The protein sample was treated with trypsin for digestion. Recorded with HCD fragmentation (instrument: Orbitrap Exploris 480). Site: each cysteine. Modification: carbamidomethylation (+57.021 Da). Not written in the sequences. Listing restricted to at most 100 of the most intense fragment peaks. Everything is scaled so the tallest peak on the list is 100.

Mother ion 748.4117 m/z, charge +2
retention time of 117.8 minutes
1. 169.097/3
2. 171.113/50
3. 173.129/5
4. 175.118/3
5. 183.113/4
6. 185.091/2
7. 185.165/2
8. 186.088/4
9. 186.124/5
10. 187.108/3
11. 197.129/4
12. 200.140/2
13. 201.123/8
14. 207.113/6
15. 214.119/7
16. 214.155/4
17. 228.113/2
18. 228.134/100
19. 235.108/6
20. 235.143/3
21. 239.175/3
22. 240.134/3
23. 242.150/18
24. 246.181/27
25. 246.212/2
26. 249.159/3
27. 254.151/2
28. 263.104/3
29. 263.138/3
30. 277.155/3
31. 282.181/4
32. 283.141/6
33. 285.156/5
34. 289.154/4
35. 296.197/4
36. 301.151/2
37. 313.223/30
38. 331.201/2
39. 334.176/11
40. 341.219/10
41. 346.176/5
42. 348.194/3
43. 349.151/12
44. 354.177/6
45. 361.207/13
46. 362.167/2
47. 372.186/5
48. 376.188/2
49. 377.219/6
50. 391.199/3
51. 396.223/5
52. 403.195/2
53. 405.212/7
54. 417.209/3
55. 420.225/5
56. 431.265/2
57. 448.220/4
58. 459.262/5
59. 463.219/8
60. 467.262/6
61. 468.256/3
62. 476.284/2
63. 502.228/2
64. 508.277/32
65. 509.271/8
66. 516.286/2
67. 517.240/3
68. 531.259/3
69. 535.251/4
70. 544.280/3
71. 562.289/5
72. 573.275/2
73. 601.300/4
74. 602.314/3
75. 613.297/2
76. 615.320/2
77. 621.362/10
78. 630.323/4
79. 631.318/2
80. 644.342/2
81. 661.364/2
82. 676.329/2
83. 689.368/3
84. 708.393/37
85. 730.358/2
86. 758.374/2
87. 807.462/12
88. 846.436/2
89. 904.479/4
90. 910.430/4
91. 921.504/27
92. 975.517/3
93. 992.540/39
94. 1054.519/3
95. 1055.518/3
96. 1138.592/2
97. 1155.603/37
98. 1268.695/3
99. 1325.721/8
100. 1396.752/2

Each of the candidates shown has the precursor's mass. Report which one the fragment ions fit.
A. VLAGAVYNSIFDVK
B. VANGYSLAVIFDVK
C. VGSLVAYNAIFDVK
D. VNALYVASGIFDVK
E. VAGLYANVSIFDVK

E: VAGLYANVSIFDVK.

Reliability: confident, 99%
Assignments:
- 246.181: y2
- 361.207: y3
- 508.277: y4
- 621.362: y5
- 708.393: y6
- 807.462: y7
- 921.504: y8
- 992.540: y9
- 1155.603: y10
- 1268.695: y11
- 1325.721: y12
- 1396.752: y13
- 171.113: b2
- 228.134: b3
- 341.219: b4
- 689.368: b7
- 904.479: y8-NH3
- 975.517: y9-NH3
- 200.140: a3
- 313.223: a4
- 661.364: a7
- 169.097: internal-VS-H2O
- 173.129: internal-SI-CO
- 183.113: internal-SI-H2O
- 186.088: internal-AN
- 186.124: internal-NV-CO
- 187.108: internal-VS
- 201.123: internal-SI
- 207.113: internal-YA-CO
- 214.119: internal-NV
- 235.108: internal-YA
- 242.150: internal-AGL
- 249.159: internal-LY-CO
- 263.104: internal-FD
- 277.155: internal-LY
- 283.141: internal-NVS-H2O
- 285.156: internal-ANV
- 301.151: internal-NVS
- 334.176: internal-GLY
- 348.194: internal-LYA
- 349.151: internal-YAN
- 372.186: internal-ANVS
- 376.188: internal-IFD
- 405.212: internal-AGLY
- 448.220: internal-YANV
- 463.219: internal-SIFD